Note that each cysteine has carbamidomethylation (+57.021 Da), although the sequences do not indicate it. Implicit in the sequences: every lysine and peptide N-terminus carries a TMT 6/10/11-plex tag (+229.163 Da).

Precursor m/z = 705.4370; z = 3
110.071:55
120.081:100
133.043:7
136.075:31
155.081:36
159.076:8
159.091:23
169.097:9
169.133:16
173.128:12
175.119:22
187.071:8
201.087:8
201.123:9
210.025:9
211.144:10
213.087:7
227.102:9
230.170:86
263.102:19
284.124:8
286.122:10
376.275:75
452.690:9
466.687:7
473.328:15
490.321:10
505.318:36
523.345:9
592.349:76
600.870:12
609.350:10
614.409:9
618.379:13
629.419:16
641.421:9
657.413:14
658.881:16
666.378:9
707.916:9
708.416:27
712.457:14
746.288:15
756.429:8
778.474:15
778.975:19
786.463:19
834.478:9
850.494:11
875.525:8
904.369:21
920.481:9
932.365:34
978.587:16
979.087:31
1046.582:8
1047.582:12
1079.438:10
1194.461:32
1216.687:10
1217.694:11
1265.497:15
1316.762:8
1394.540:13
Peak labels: 230.170 is whole tag, 175.119 is y1, 778.975 is y12(2+), 778.474 is b11(2+), 657.413 is b9(2+), 600.870 is b8(2+)
Best hit: GLGTKEGVIIEILASR
Assignment confidence: 90%
Also possible: none close
Chemical formula: C89[13C]8H170N22[15N]2O27
Calculated mass: 2113.2876 Da
Precursor error: +0.7 ppm
Share of listed intensity explained: 14%
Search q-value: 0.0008
Protein's organism: Mus musculus
Stretches of unproven order: G1-T4, K5-V8, I10-E11, I12-S15

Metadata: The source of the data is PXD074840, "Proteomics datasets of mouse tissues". The biological material was derived from Mus musculus. Conditions of this sample: strain: C57BL/6N; sex: male and female mixed in TMT set. Protease used: trypsin. These are HCD spectra acquired on Orbitrap Exploris 240.